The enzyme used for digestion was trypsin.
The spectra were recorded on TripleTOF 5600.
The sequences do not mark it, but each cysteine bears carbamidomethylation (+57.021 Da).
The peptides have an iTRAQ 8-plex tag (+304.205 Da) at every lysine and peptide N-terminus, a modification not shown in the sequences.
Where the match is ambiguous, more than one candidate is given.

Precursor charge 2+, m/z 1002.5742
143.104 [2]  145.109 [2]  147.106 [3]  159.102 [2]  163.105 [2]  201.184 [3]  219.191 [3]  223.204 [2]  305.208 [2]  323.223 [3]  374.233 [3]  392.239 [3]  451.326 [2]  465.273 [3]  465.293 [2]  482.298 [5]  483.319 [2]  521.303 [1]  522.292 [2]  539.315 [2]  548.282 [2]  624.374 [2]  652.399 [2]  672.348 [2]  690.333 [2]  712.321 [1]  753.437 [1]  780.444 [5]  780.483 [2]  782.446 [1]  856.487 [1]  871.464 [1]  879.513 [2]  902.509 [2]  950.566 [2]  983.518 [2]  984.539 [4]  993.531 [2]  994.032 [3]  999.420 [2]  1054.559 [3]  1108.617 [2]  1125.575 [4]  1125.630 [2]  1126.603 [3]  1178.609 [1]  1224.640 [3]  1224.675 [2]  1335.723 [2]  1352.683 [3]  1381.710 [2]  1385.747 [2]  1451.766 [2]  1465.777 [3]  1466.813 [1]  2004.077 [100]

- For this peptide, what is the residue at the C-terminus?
  Arginine, R.

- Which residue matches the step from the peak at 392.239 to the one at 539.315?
  The difference is 147.076, which corresponds to phenylalanine (F), residue mass 147.068.

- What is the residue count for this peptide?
  16 residues.

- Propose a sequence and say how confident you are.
  SFLQVAATEEAAPPLR (0.99)

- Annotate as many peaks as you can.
  624.374 y(6), 753.437 y(7), 983.518 y(9), 1054.559 y(10), 1125.575 y(11), 1224.675 y(12), 1465.777 y(14), 392.239 b(1), 539.315 b(2), 652.399 b(3), 780.444 b(4), 879.513 b(5), 950.566 b(6), 1451.766 b(11), 465.273 y(4)-NH3, 521.303 b(2)-H2O, 994.032 p-NH3^2

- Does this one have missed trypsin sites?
  None present.

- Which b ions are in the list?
  b1, b2, b3, b4, b5, b6 and b11.

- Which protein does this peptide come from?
  Eukaryotic translation initiation factor 3 subunit H (Ahy_Scaffold8g108563, A0A444WNH7), residues 8 to 23.

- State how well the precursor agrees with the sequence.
  The m/z calculates to 1002.5570, so the error is +17.2 ppm.